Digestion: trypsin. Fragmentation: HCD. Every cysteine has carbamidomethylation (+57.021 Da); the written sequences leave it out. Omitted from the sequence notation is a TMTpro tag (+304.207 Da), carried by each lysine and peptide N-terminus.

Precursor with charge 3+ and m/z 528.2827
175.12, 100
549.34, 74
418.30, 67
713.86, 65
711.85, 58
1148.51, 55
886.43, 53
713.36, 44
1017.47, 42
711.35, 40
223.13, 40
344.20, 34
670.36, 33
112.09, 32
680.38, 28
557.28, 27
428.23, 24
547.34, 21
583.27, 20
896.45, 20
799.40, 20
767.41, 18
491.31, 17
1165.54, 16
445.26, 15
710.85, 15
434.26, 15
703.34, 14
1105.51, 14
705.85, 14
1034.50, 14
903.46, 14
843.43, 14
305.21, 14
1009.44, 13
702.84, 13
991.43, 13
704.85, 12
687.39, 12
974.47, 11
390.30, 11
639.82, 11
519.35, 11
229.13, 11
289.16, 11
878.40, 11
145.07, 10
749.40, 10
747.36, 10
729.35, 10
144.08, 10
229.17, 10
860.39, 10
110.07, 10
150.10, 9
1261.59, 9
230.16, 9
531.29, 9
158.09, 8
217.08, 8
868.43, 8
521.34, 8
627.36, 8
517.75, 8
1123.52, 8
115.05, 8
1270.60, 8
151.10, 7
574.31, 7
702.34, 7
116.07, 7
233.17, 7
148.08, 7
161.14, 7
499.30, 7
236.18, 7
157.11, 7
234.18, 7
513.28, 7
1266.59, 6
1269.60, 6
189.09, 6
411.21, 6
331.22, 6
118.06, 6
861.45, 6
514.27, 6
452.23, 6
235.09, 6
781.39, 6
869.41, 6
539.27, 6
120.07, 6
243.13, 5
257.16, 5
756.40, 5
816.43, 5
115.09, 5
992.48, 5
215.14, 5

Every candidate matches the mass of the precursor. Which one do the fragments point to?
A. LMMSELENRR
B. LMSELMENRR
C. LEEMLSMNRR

It's A: LMMSELENRR. Series b and y, matched ions: 19 for A, 11 for B and 8 for C.

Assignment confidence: 0.99
Peak identities:
112.09  immonium R-NH3
157.11  y1-H2O
158.09  y1-NH3
175.12  y1
189.09  int. SE-CO
215.14  int. EL-CO
217.08  int. SE
223.13  y3++
243.13  int. EL
305.21  whole tag
331.22  y2
344.20  y5++
390.30  a1
418.30  b1
428.23  y3-NH3
445.26  y3
452.23  y7++
513.28  int. LENR
517.75  y8++
521.34  a2
549.34  b2
557.28  y4-NH3
574.31  y4
583.27  y9++
670.36  y5-NH3
680.38  b3
687.39  y5
749.40  b4-H2O
767.41  b4
799.40  y6-NH3
816.43  y6
886.43  y7-NH3
896.45  b5
903.46  y7
1017.47  y8-NH3
1034.50  y8
1148.51  y9-NH3
1165.54  y9